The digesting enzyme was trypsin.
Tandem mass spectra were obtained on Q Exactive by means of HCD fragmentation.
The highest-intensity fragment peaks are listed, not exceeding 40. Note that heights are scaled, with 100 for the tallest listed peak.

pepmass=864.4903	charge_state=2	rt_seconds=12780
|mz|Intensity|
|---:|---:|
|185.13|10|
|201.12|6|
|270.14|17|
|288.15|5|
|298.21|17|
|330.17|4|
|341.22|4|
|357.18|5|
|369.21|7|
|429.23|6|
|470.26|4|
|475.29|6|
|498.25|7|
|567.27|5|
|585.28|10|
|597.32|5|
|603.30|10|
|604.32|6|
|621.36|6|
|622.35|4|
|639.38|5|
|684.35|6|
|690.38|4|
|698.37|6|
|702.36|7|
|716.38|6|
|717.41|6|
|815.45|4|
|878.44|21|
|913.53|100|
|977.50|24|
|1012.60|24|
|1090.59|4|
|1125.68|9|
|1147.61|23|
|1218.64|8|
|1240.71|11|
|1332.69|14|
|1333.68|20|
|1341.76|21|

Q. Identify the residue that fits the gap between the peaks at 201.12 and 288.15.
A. For a gap of 87.03, the match is serine (S), with residue mass 87.03.

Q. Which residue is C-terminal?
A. K, that is, lysine.

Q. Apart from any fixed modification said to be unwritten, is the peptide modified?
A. No, none.

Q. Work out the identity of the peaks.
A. 475.29 [y4] | 717.41 [y6 +LE] | 913.53 [y8 +PV] | 1012.60 [y9 +V] | 1125.68 [y10 +L] | 1240.71 [y11 +D] | 1341.76 [y12 +T] | 201.12 [b2 +IS] | 288.15 [b3 +S] | 603.30 [b6 +VTD] | 716.38 [b7 +L] | 815.45 [b8 +V] | 270.14 [b3-H2O] | 369.21 [b4-H2O] | 470.26 [b5-H2O] | 585.28 [b6-H2O] | 698.37 [b7-H2O] | 330.17 [internal TDL] | 429.23 [internal VTDL]

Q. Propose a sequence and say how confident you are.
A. ISSVTDLVPVLETVQK
Assignment confidence: 99%
Another precursor seems to contribute: IALVNAGIVGMTVSEVR, charge 2, m/z 864.99; its peaks: 185.13 [b2] | 298.21 [b3] | 639.38 [b7] | 690.38 [y6] | 878.44 [y8] | 977.50 [y9] | 1090.59 [y10] | 1147.61 [y11] | 1218.64 [y12] | 1332.69 [y13]